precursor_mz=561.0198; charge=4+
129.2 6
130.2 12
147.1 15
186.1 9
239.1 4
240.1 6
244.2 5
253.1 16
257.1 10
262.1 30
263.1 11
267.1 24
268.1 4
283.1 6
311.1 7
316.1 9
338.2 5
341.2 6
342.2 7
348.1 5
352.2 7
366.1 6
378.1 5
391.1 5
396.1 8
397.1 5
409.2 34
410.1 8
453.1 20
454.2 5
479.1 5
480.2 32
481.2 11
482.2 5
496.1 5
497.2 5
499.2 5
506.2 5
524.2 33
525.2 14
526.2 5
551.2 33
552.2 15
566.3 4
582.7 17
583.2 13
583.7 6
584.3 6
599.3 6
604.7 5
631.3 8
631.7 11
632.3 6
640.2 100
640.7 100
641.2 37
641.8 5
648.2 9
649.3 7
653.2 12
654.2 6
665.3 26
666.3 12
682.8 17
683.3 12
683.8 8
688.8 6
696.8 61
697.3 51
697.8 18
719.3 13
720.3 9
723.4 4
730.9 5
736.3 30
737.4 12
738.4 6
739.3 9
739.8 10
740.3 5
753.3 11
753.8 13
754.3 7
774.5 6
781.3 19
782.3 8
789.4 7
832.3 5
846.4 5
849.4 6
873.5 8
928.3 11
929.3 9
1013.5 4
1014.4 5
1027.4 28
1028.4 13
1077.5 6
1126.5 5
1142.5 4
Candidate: HEEGAEQFVHDLIANAAFDK
P(correct): 0.99
Mods: none | Calculated monoisotopic mass: 2240.0498 Da | Intensity explained: 54% | Bond coverage: 18 of 19 | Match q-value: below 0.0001 | Protein: dTDP-6-deoxy-L-hexose 3-O-methyltransferase (Tery_3108, Q10ZT3) | Residues: 128-147 | Taxon: Trichodesmium erythraeum
What each peak is: 147.1: y1, 239.1: a2, 244.2: y2-H2O, 262.1: y2, 267.1: b2, 378.1: b3-H2O, 396.1: b3, 409.2: y3, 410.1: y3 iso1, 453.1: b4, 454.2: b4 iso1, 480.2: y4, 481.2: y4 iso1, 506.2: b5-H2O, 524.2: b5, 525.2: b5 iso1, 551.2: y5, 552.2: y5 iso1, 582.7: b10^2, 631.3: b11-H2O^2, 640.2: b11^2, 648.2: y6-NH3 or y12-H2O^2, 653.2: b6, 654.2: b6 iso1, 665.3: y6, 666.3: y6 iso1, 696.8: b12^2, 719.3: y7-NH3, 730.9: y13^2, 736.3: y7, 737.4: y7 iso1, 753.8: b13^2, 781.3: b7, 782.3: b7 iso1, 849.4: y8, 928.3: b8, 1027.4: b9, 1028.4: b9 iso1, 1077.5: y10

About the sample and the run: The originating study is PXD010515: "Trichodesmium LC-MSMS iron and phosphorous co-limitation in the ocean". Sample species: Trichodesmium erythraeum IMS101. Conditions of this sample: strain: IMS101. Digestion: trypsin. Data were collected on Orbitrap Fusion. Fragment tolerance: 0.5 m/z.